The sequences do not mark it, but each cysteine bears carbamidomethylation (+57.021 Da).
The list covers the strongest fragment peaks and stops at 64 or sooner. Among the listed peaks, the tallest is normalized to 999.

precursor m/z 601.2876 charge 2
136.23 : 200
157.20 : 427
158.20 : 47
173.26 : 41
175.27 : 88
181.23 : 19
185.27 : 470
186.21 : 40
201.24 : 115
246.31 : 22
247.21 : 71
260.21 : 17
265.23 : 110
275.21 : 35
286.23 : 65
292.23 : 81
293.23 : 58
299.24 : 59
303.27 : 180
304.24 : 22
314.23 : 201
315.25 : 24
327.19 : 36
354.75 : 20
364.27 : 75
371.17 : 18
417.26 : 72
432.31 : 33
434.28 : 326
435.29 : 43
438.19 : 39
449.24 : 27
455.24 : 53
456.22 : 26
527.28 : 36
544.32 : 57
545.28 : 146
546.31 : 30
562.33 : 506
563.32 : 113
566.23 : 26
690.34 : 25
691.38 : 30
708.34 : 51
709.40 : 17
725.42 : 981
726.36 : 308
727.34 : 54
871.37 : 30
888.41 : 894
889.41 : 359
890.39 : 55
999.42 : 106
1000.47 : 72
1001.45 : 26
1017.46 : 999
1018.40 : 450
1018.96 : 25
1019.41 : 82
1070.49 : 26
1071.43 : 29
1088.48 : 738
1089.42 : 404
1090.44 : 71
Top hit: IAEYYQMGAR, probability 0.99
PTMs: none
Elemental formula: C53H80N14O16S
Calculated mass: 1200.5597 Da
Mass error: +0.8 ppm
Matched intensity: 82%
Bond coverage: 9 of 9
From protein: Probable fructose-bisphosphate aldolase class 1 (Tery_1687, Q114W6)
Taxon: Trichodesmium erythraeum
Precursor neutral mass: 1200.561 Da
Order not fixed by the main ion series: none
Fragment ions: 175.27 is y1 | 246.31 is y2 | 303.27 is y3 | 434.28 is y4 | 562.33 is y5 | 725.42 is y6 | 888.41 is y7 | 1017.46 is y8 | 1088.48 is y9 | 185.27 is b2 | 314.23 is b3 | 417.26 is y4-NH3 | 544.32 is y5-H2O | 708.34 is y6-NH3 | 1070.49 is y9-H2O | 1071.43 is y9-NH3 | 157.20 is a2 | 449.24 is a4 | 999.42 is y8-H2O or a9 | 136.23 is Imm-Y | 435.29 is y4 iso1 | 563.32 is y5 iso1 | 709.40 is y6-NH3 iso1 | 726.36 is y6 iso1 | 889.41 is y7 iso1 | 1018.40 is y8 iso1 | 1089.42 is y9 iso1

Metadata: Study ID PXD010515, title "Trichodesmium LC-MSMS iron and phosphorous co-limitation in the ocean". Taxonomy: Trichodesmium erythraeum IMS101. Trichodesmium erythraeum IMS101 was grown under replete, iron-limited, phosphorus-limited and Fe/P co-limited conditions. Cell lines had been selected under 380 or 750 ppm CO2 for about 7 years. The study compares label-free proteomes across nutrient and CO2 treatments with three biological replicates each. Conditions of this sample: strain: IMS101. The protease used was trypsin. The mass spectrometer used for acquisition was Orbitrap Fusion. MS2 resolution: low (0.5 m/z tolerance).